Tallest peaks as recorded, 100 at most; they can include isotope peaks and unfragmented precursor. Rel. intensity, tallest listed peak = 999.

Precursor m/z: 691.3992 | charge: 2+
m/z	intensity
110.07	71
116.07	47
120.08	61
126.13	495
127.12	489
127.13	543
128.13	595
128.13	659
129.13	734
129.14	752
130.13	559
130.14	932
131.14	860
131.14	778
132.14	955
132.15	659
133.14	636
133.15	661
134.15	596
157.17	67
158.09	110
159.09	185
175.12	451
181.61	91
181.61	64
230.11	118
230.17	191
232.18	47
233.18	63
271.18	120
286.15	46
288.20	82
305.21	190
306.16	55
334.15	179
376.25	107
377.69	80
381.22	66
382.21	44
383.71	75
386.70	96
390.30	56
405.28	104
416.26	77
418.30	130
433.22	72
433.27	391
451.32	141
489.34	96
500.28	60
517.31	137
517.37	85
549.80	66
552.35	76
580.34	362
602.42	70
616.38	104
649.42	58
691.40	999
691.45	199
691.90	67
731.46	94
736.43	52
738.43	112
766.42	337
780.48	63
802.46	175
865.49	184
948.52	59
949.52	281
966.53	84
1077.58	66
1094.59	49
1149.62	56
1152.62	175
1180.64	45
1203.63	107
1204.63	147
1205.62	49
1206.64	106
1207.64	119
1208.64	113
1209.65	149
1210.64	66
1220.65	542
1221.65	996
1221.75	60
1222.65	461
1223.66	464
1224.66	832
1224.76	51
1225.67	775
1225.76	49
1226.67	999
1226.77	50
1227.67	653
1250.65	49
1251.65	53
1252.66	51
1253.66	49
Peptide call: (tmtpro)-QFWVTQLR, 0.99
Calculated monoisotopic mass: 1380.7839 Da
Explained intensity: 61%
Bond coverage: 7 of 7
Protein: Oxysterol-binding protein-related protein 10 (OSBPL10, Q9BXB5)
Precursor neutral mass: 1380.784 Da
Annotation: 691.40 [prec(2+)] | 132.14 [reporter] | 130.14 [reporter] | 131.14 [reporter] | 131.14 [reporter] | 129.14 [reporter] | 129.13 [reporter] | 133.15 [reporter] | 132.15 [reporter] | 128.13 [reporter] | 133.14 [reporter] | 134.15 [reporter] | 128.13 [reporter] | 130.13 [reporter] | 127.13 [reporter] | 126.13 [reporter] | 127.12 [reporter] | 175.12 [y1] | 433.27 [b1] | 580.34 [b2] | 766.42 [b3] | 949.52 [y7] | 305.21 [intact tag] | 159.09 [imm W] | 865.49 [b4] | 802.46 [y6] | 517.31 [y4] | 271.18 [y2-NH3] | 738.43 [a3] | 158.09 [y1-NH3] | 405.28 [a1] | 616.38 [y5] | 966.53 [b5] | 288.20 [y2] | 416.26 [y3] | 552.35 [a2] | 433.22 [internal FWV] | 691.90 [prec(2+) M+1] | 120.08 [imm F] | 500.28 [y4-NH3] | 948.52 [b5-H2O] | 1094.59 [b6]

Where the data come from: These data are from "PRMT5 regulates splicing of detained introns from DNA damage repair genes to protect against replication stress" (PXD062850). The sample was taken from Homo sapiens. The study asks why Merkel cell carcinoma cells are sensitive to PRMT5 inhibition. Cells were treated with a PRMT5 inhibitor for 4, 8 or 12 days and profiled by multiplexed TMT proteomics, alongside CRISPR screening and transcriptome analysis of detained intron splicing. Sample details: material: Merkel cell carcinoma cells. The sample was digested using trypsin. The spectra come from Orbitrap Eclipse, and fragmentation was by HCD.